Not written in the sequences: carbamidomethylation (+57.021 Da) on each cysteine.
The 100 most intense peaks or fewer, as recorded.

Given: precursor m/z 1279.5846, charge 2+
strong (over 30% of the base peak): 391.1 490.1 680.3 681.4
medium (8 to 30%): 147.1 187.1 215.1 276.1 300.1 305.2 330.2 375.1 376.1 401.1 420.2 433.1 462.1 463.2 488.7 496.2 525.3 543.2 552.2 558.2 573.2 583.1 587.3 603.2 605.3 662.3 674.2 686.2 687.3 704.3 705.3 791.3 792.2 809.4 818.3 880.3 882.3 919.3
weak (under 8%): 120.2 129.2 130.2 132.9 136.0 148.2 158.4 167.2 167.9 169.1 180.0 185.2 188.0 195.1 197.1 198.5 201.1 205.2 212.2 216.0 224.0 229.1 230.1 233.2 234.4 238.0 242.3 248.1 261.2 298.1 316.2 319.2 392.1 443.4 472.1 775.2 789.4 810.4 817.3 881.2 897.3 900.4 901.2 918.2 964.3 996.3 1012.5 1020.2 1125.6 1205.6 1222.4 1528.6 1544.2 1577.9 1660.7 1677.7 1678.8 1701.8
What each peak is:
147.1,y1 +K
248.1,y2 +T
305.2,y3 +G
420.2,y4 +D
583.1,y5 +Y
680.3,y6 +P
809.4,y7 +E
880.3,y8 +A
1125.6,y11 +SGT
215.1,b2 +TI
330.2,b3 +D
490.1,b4 +C
605.3,b5 +D
704.3,b6 +V
817.3,b7 +I
1678.8,b16
129.2,y1-H2O
230.1,y2-H2O
791.3,y7-H2O
964.3,y9-NH3
197.1,b2-H2O
472.1,b4-H2O
587.3,b5-H2O
686.2,b6-H2O
900.4,b8-H2O
187.1,a2
462.1,a4
789.4,a7
662.3,y6-H2O or y13^2
136.0,immonium Y
681.4,y6 isotope
687.3,b6-H2O isotope
810.4,y7 isotope
881.2,y8 isotope
Best hit: TIDCDVITLM[+15.9949]GTPSGTAEPYDGTK (99%)
Elemental formula: C107H172N26O42S2; Theoretical neutral mass: 2557.1564 Da; Mass error: -0.7 ppm; Share of listed intensity explained: 52%; Order taken from the database: T1-I2, T8-P13, S14-T16

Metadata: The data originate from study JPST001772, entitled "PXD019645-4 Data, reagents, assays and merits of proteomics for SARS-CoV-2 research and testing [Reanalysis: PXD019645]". Cell lysates digested, fractionated, analysed by LC-MS/MS on an Orbitrap Fusion Lumos. The proteins underwent trypsin digestion. The mass spectrometer was Orbitrap Fusion Lumos. Expect fragment mass errors of up to 0.5 m/z.